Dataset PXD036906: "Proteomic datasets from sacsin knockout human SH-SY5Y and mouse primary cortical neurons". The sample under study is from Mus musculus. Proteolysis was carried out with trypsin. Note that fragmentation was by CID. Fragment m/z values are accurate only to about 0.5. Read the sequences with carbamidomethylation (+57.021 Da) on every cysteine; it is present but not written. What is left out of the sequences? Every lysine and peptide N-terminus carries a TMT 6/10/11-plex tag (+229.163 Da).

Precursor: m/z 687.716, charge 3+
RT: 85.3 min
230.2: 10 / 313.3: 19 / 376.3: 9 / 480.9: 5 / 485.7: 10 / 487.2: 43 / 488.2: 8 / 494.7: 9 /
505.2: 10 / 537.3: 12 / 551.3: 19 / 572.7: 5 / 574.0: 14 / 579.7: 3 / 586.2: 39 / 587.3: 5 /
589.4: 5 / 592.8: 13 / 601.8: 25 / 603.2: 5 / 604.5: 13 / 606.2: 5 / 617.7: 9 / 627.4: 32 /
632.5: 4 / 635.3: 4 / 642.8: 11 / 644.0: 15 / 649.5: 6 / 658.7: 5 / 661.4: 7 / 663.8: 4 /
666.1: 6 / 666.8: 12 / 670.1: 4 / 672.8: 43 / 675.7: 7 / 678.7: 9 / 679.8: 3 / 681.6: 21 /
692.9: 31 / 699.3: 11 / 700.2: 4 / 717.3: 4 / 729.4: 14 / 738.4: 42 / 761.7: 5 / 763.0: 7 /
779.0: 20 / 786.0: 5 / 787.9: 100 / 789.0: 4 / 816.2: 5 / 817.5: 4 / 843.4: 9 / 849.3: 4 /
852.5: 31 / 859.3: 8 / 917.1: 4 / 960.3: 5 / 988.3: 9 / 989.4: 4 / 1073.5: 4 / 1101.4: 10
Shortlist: unassigned
Observed mass: 2060.126 Da